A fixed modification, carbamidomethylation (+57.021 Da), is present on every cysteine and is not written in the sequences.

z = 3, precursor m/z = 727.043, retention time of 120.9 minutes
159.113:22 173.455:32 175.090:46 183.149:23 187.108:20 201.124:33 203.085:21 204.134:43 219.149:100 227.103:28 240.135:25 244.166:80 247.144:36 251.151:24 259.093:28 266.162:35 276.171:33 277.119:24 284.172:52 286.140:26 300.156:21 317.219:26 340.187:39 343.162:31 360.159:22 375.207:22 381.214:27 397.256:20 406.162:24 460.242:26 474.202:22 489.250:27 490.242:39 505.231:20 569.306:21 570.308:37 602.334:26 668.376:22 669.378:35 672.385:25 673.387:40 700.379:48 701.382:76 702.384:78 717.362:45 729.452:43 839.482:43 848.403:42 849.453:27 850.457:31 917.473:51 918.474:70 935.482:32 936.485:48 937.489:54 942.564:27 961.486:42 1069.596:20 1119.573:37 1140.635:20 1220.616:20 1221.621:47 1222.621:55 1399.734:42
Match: VFEEFKPEIVLMDINMPK (99%)
Molecular formula: C101H159N21O28S2 | Calculated monoisotopic mass: 2178.1105 Da | Intensity explained: 29% | Cleavages seen: 11 of 17 | Protein: Response regulator receiver domain protein (HMPREF0397_0773, D5RC38) | Protein positions: 43-60 | Measured neutral mass: 2178.107 Da | Order not fixed by the main ion series: V1-F2, F5-K6, P7-I9, P17-K18
Peaks accounted for:
y2: 244.166
y3: 375.207
y4: 489.250
y5: 602.334
y6: 717.362
y7: 848.403
y8: 961.486
y12: 1399.734
b2: 247.144
b4: 505.231
b9: 1119.573
a2: 219.149
int PEI: 340.187
int DIN: 343.162
int LMD: 360.159
int FEE: 406.162
int MDIN: 474.202

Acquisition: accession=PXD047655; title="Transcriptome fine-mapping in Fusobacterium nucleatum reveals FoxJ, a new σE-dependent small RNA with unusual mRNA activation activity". Organism of origin: Fusobacterium nucleatum subsp. nucleatum ATCC 23726. Sample details: strain: ATCC 23726; material: cells; genome: NZ_CP028109.1. Proteolysis was carried out with trypsin. Recorded with HCD fragmentation (instrument: Orbitrap Fusion).